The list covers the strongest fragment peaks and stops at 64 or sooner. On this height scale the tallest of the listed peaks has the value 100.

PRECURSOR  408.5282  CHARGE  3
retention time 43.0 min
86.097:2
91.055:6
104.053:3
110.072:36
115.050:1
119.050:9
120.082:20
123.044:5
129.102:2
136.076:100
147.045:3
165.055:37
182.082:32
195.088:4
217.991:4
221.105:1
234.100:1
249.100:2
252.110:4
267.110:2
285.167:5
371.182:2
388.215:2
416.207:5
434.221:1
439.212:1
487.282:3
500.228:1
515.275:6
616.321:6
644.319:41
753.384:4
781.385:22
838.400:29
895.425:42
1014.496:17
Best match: RQMVEHGGFY (confident, 99%)
Modified residues: none
Monoisotopic mass: 1222.5553 Da
Mass error: +6.1 ppm
Intensity explained: 80%
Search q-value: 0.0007
Protein match: Cytoplasmic dynein 1 heavy chain 1 (DYNC1H1, Q14204)
Location: 2684-2693
Taxon: Homo sapiens
Neutral mass: 1222.563 Da
Stretches of unproven order: R1-Q2
Fragment matches:
86.097:2 unknown
91.055:6 unknown
104.053:3 immonium M
110.072:36 immonium H
115.050:1 int GG
119.050:9 unknown
120.082:20 immonium F
123.044:5 unknown
129.102:2 unknown
136.076:100 immonium Y
147.045:3 unknown
165.055:37 unknown
182.082:32 y1
195.088:4 int HG
217.991:4 unknown
221.105:1 unknown
234.100:1 unknown
249.100:2 int EH-H2O
252.110:4 int HGG
267.110:2 int EH
285.167:5 b2
371.182:2 unknown
388.215:2 a3
416.207:5 b3
434.221:1 unknown
439.212:1 b8-H2O^2
487.282:3 a4
500.228:1 unknown
515.275:6 b4
616.321:6 a5
644.319:41 b5
753.384:4 a6
781.385:22 b6
838.400:29 b7
895.425:42 b8
1014.496:17 unknown

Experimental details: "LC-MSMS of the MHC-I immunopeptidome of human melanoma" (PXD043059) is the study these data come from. Species sampled: Homo sapiens. The sample: extract: MHC class I immunoprecipitated peptides. The peptides under study were measured in the absence of a protease digestion step. The mass spectrometer used for acquisition was orbitrap.